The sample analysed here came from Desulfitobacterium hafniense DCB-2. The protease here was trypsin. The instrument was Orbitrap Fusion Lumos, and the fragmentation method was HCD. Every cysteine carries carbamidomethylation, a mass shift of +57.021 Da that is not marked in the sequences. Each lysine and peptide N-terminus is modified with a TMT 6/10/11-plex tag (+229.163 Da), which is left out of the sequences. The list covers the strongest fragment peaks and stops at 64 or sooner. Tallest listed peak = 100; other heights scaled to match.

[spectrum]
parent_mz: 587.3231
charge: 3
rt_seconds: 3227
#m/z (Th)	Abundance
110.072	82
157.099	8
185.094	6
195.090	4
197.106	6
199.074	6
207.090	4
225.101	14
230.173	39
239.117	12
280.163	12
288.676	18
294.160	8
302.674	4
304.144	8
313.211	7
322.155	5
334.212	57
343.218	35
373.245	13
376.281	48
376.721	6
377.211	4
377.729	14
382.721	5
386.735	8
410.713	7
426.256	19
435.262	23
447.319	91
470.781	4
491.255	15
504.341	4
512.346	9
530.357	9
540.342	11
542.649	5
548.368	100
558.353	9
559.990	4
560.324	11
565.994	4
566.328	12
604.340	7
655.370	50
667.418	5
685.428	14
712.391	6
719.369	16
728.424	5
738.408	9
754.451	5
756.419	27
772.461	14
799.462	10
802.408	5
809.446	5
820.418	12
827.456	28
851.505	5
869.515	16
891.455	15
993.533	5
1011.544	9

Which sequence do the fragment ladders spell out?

Precursor neutral mass is 1758.947 Da (m/z 587.3231, charge state 3+).

The y series is read from the C-terminus and starts from water plus a proton (19.018):
y1 376.281: +357.263 = K(+229.16)
y2 447.319: +71.038 = A
y3 548.368: +101.049 = T
y4 685.428: +137.060 = H
y5 772.461: +87.033 = S
y6 869.515: +97.054 = P
What remains between the final y ion and the whole peptide (MH+)? 890.44 = unidentified residues

The b-ion series, read from the N-terminus, with a start of 1.007 (one proton):
b1 377.211: +376.204 = M(+15.99) with the terminal +229.16
b2 491.255: +114.044 = N
b3 604.340: +113.085 = L/I
b4 719.369: +115.029 = D
b5 820.418: +101.049 = T
b6 891.455: +71.037 = A

The sequence assigned to this spectrum is M[Oxidation]NIDTAPSHTAK, and its computed mass is 1758.934 Da. The mass differences alone cannot distinguish L from I.

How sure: very strong, 99%
Ion assignments:
m/z 548.37: y3
m/z 447.32: y2
m/z 110.07: immonium H
m/z 334.21: y4-H2O^2
m/z 655.37: b4-CH4SO
m/z 376.28: y1
m/z 230.17: whole tag
m/z 343.22: y4^2
m/z 827.46: b6-CH4SO
m/z 756.42: b5-CH4SO
m/z 435.26: y6^2
m/z 426.26: y6-H2O^2
m/z 719.37: b4
m/z 869.52: y6
m/z 491.26: b2
m/z 891.46: b6
m/z 225.10: SH internal
m/z 772.46: y5
m/z 377.73: y5-H2O^2
m/z 685.43: y4
m/z 820.42: b5
m/z 239.12: HT internal
m/z 540.34: b3-CH4SO
m/z 1011.54: b8-CH4SO
m/z 530.36: y3-H2O
m/z 386.74: y5^2
m/z 304.14: PSH-H2O internal
m/z 157.10: PS-CO internal
m/z 604.34: b3
m/z 185.09: PS internal
m/z 197.11: SH-CO internal
m/z 802.41: b5-H2O
m/z 754.45: y5-H2O
m/z 667.42: y4-H2O
m/z 851.51: y6-H2O
m/z 322.16: PSH internal
m/z 207.09: SH-H2O internal
m/z 377.21: b1
m/z 565.99: parent-CH4SO^3
m/z 470.78: y7^2